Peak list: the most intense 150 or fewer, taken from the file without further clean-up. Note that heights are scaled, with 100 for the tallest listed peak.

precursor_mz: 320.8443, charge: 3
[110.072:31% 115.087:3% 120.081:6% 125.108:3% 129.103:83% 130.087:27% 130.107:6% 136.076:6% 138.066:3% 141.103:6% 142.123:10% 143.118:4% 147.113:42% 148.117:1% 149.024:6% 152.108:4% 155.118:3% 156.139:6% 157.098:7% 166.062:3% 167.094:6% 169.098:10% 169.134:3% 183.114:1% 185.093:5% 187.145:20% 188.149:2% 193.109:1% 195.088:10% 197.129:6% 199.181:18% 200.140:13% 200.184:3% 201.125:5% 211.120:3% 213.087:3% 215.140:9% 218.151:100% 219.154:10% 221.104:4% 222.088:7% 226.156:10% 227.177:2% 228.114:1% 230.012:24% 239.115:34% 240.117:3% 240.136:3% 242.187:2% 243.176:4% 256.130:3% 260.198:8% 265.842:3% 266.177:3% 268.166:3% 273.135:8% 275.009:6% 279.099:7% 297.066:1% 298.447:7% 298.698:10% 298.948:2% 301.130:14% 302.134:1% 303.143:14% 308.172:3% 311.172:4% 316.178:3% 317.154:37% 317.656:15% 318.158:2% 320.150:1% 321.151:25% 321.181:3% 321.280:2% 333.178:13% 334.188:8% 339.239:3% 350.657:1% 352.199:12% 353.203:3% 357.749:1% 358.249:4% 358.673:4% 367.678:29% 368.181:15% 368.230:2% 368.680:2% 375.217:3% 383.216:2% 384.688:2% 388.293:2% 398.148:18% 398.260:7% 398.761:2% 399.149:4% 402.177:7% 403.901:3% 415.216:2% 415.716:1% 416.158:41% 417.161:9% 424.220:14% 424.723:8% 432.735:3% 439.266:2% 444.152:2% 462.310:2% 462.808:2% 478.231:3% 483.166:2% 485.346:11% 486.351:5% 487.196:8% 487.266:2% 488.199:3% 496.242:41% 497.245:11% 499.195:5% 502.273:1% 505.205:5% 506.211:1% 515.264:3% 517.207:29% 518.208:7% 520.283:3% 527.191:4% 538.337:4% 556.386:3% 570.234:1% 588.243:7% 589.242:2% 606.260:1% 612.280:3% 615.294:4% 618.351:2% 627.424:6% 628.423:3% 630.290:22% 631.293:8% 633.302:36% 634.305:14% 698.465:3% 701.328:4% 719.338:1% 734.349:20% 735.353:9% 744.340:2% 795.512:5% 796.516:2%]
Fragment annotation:
* 147.113 = y1 +K
* 218.151 = y2 +A
* 333.178 = y3 +D
* 167.094 = y3 2+
* 496.242 = y4 +Y
* 633.302 = y5 +H
* 317.154 = y5 2+
* 734.349 = y6 +T
* 367.678 = y6 2+
* 424.220 = y7 2+ +L
* 227.177 = b2 +IL
* 129.103 = y1-H2O
* 130.087 = y1-NH3
* 200.140 = y2-H2O
* 201.125 = y2-NH3
* 478.231 = y4-H2O
* 615.294 = y5-H2O
* 358.673 = y6-H2O 2+
* 415.216 = y7-H2O 2+
* 199.181 = a2
* 334.188 = int LTH-H2O
* 352.199 = int LTH
* 402.177 = int THY
* 416.158 = int HYD
* 487.196 = int HYDA
* 515.264 = int LTHY
* 517.207 = int THYD
* 110.072 = imm. H
* 136.076 = imm. Y
* 130.107 = y1-H2O M+1
* 148.117 = y1 M+1
* 200.184 = a2 M+1
* 219.154 = y2 M+1
* 317.656 = y5 2+ M+1
* 318.158 = y5 2+ M+2
* 353.203 = int LTH M+1
* 368.181 = y6 2+ M+1
* 368.680 = y6 2+ M+2
* 415.716 = y7-H2O 2+ M+1
* 417.161 = int HYD M+1
* 424.723 = y7 2+ M+1
* 488.199 = int HYDA M+1
* 497.245 = y4 M+1
* 518.208 = int THYD M+1
* 634.305 = y5 M+1
* 735.353 = y6 M+1
Peptide: ILTHYDAK
Est. probability: 0.99
Alternatives: none in contention
Theoretical neutral mass: 959.5076 Da
Precursor error: +3.6 ppm
Protein: Phosphatidylinositol 5-phosphate 4-kinase type-2 alpha (PIP4K2A, P48426)
Position in protein: 360-367

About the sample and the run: Material from Homo sapiens was analysed. Dissociation method: HCD.